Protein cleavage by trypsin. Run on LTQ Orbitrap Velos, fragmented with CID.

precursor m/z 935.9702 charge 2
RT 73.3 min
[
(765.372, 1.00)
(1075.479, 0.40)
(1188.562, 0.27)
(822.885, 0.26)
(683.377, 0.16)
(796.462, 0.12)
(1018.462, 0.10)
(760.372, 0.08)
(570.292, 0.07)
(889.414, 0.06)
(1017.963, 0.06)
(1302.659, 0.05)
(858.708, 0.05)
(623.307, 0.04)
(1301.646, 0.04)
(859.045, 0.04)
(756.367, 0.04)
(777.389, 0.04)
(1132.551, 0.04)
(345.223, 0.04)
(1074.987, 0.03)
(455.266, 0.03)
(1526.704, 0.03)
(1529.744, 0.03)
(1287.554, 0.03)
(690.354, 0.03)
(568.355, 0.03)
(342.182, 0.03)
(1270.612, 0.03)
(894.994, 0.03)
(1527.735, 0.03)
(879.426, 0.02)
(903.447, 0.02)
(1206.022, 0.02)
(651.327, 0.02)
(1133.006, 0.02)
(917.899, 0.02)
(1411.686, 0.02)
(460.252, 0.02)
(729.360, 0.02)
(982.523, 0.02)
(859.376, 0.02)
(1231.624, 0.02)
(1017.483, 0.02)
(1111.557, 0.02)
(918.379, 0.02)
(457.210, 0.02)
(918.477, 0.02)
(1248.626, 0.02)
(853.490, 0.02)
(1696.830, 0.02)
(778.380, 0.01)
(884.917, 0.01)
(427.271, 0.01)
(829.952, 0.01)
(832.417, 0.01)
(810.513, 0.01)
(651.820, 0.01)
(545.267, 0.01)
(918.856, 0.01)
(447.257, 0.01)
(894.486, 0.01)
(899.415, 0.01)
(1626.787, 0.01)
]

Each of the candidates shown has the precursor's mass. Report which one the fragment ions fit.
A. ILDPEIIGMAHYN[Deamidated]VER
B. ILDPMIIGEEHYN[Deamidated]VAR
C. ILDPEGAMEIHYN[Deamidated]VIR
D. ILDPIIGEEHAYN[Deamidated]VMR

The answer is B.

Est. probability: 99%
Explained peaks: PMI internal at 342.182, y3 at 345.223, PMII internal at 455.266, LDPM internal at 457.210, y4 at 460.252, b5 at 570.292, y5 at 623.307, y11++ at 651.327, b6 at 683.377, y13-H2O++ at 756.367, y6 at 760.372, y13++ at 765.372, b7 at 796.462, y14++ at 822.885, b8 at 853.490, y15++ at 879.426, y7 at 889.414, b9 at 982.523, y8 at 1018.462, y9 at 1075.479, b10 at 1111.557, y10 at 1188.562, b11 at 1248.626, y11 at 1301.646, y11 isotope at 1302.659, b12 at 1411.686, b13 at 1526.704, y13 at 1529.744, b15 at 1696.830